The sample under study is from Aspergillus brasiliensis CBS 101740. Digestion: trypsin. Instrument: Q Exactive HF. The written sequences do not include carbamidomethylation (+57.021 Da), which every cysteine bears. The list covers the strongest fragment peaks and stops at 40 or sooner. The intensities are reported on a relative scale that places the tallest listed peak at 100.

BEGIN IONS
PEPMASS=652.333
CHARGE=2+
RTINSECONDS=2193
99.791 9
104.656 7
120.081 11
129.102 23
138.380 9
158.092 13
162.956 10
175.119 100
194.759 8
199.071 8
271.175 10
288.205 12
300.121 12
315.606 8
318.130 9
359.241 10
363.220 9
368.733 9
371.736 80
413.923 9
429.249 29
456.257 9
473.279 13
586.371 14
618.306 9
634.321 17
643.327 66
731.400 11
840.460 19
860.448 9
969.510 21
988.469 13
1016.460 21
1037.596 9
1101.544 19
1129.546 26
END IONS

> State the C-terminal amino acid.
Arginine (R).

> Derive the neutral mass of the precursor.
The expression (m/z − 1.00728) × 2 evaluates to 1302.651 Da.

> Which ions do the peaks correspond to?
175.119 y1 | 288.205 y2 | 359.241 y3 | 473.279 y4 | 586.371 y5 | 371.736 y6^2 | 429.249 y7^2 | 318.130 b3 | 1016.460 b9 | 1129.546 b10 | 158.092 y1-17 | 271.175 y2-17 | 456.257 y4-17 | 363.220 y6-17^2 | 840.460 y7-17 | 969.510 y8-17 | 199.071 b2-18 | 300.121 b3-18 | 988.469 a9 | 1101.544 a10 | 643.327 precursor-18^2

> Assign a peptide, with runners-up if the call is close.
[Acetyl]-SSTEDRLNALR
How sure: very strong

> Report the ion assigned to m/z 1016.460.
m/z 1016.460 is b9: the first 9 residues (SSTEDRLNA), charge 1+.